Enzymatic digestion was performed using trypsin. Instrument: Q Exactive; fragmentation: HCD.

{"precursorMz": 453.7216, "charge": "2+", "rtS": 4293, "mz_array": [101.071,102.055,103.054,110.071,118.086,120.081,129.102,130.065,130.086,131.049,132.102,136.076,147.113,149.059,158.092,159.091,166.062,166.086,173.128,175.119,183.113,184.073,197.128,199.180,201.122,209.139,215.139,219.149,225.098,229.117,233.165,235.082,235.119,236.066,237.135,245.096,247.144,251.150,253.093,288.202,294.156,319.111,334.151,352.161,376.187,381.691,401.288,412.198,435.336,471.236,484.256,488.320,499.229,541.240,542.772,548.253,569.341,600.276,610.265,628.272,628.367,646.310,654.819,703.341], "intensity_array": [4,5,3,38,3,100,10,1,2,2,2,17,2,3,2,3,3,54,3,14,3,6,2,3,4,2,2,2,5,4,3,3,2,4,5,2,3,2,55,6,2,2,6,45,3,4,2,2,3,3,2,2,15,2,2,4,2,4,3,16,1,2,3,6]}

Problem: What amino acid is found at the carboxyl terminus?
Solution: Phenylalanine, F.

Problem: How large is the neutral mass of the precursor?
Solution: Multiplying (m/z − 1.00728) by 2 gives a neutral mass of 905.429 Da.

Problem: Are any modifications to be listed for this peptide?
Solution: No modifications to list.

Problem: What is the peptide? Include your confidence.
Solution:
- DHVFEIF | high

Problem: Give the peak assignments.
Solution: 102.06 [immonium E]; 110.07 [immonium H]; 120.08 [immonium F]; 166.09 [y1]; 209.14 [HV-CO internal]; 219.15 [VF-CO internal]; 225.10 [a2]; 235.08 [b2-H2O]; 237.14 [HV internal]; 247.14 [VF internal]; 253.09 [b2]; 334.15 [b3-H2O]; 352.16 [b3]; 376.19 [VFE internal]; 471.24 [a4]; 499.23 [b4]; 600.28 [a5]; 610.27 [b5-H2O]; 628.27 [b5]

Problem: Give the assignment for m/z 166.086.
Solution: The peak at m/z 166.086 is assigned to y1, which represents the last residue (F), charge 1+.

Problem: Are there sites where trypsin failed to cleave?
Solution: Missed sites: 0.

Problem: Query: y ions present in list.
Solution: y1.

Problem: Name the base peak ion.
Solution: You are looking at immonium F at m/z 120.081, which corresponds to the immonium ion of phenylalanine.